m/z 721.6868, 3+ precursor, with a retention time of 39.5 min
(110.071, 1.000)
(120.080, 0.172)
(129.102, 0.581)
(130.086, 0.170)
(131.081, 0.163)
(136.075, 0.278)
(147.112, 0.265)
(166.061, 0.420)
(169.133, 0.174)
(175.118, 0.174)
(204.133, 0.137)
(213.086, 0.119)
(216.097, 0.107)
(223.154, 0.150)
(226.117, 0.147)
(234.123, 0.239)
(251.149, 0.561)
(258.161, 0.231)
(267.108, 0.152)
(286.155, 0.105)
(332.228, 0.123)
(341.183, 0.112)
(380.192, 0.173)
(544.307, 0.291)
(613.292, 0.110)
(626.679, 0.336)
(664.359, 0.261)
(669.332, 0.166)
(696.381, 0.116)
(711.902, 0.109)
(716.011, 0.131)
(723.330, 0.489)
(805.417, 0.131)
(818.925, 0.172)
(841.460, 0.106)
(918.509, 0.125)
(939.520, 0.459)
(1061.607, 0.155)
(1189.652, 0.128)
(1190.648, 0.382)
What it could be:
* [Carbamidomethyl]-TPQQTSASQQMLNFPDKGK	unlikely, 35%
What each peak is: [(120.080, "imm F"), (129.102, "y1-H2O"), (130.086, "y1-NH3"), (131.081, "a1"), (147.112, "y1"), (204.133, "y2"), (332.228, "y3"), (544.307, "y5"), (613.292, "b5"), (716.011, "precursor-NH3+++"), (805.417, "y7"), (918.509, "y8")]

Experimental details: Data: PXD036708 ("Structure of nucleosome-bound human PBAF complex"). Organism: Homo sapiens. Experimental condition: strain: Expi293F; material: purified recombinant PBAF complex bound to acetylated nucleosome; treatment: DSS cross-linking with ADP-BeF3. Enzyme used for proteolysis: trypsin. Tandem mass spectra were obtained on Q Exactive by means of HCD fragmentation.